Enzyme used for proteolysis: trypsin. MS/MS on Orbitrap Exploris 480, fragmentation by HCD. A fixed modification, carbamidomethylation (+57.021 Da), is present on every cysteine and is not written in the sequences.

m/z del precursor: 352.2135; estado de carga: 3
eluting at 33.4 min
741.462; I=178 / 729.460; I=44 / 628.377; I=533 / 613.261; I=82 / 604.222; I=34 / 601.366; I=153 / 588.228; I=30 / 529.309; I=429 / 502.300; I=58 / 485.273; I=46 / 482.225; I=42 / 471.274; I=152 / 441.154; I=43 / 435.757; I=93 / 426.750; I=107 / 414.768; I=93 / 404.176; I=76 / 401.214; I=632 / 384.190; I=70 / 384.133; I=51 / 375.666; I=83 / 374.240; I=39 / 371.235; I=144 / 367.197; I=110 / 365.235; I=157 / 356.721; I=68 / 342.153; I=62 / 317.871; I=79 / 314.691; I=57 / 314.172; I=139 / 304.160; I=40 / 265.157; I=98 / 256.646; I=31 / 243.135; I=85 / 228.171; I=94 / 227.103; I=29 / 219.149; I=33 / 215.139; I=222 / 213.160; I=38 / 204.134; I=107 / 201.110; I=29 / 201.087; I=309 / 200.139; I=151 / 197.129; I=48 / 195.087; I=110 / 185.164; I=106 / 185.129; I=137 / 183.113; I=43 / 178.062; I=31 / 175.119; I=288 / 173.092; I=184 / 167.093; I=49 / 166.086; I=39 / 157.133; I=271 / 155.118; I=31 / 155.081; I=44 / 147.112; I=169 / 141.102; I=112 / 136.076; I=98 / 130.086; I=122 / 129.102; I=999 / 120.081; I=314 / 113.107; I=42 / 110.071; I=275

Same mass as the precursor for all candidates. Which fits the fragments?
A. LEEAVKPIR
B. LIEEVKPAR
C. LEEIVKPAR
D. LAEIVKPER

The answer is D. Count of matched b and y ions: 3 for A, 3 for B, 4 for C and 14 for D.

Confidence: very strong, 99%
Fragment ions: 157.133 a2, 175.119 y1, 185.129 b2, 201.110 y3²⁺, 256.646 y4-NH3²⁺, 265.157 y4²⁺, 304.160 y2, 314.172 b3, 314.691 y5²⁺, 371.235 y6²⁺, 384.190 y3-NH3, 401.214 y3, 426.750 y7-H2O²⁺, 435.757 y7²⁺, 471.274 y8²⁺, 529.309 y4, 628.377 y5, 741.462 y6